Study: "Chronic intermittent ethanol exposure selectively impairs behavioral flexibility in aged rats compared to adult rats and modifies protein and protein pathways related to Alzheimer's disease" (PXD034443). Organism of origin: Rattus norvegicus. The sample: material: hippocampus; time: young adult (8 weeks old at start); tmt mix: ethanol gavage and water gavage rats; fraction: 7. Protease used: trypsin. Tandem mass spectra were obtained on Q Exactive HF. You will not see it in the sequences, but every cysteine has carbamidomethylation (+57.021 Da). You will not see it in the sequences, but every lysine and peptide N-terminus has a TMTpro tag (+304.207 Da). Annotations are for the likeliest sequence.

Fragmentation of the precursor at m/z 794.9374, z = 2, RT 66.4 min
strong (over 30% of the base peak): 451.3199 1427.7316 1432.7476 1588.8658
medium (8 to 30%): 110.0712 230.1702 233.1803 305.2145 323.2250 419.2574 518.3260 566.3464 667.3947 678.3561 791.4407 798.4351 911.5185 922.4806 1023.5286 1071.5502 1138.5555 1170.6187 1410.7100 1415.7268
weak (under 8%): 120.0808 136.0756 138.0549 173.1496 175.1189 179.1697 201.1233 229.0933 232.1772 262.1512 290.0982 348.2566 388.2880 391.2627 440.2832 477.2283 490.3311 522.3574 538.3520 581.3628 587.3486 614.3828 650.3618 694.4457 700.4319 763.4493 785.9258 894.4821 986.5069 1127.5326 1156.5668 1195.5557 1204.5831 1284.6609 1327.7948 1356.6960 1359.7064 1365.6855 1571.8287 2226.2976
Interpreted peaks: 451.3199 y1 +K, 566.3464 y2 +D, 667.3947 y3 +T, 798.4351 y4 +M, 911.5185 y5 +L, 1071.5502 y6 +C, 1170.6187 y7 +V, 419.2574 b1 +N, 518.3260 b2 +V, 678.3561 b3 +C, 791.4407 b4 +L, 922.4806 b5 +M, 1023.5286 b6 +T, 1138.5555 b7 +D, 391.2627 a1, 490.3311 a2, 650.3618 a3, 763.4493 a4, 894.4821 a5, 785.9258 precursor-18^2, 1588.8658 precursor, 305.2145 whole tag
Match: NVCLMTDK [0.99]
Modified residues: only the fixed ones | Theoretical neutral mass: 1587.8610 Da | Precursor mass error: -0.5 ppm | Bonds covered: 7 of 7 | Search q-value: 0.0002 | Protein: Hydroxyacid-oxoacid transhydrogenase, mitochondrial (Adhfe1, Q4QQW3)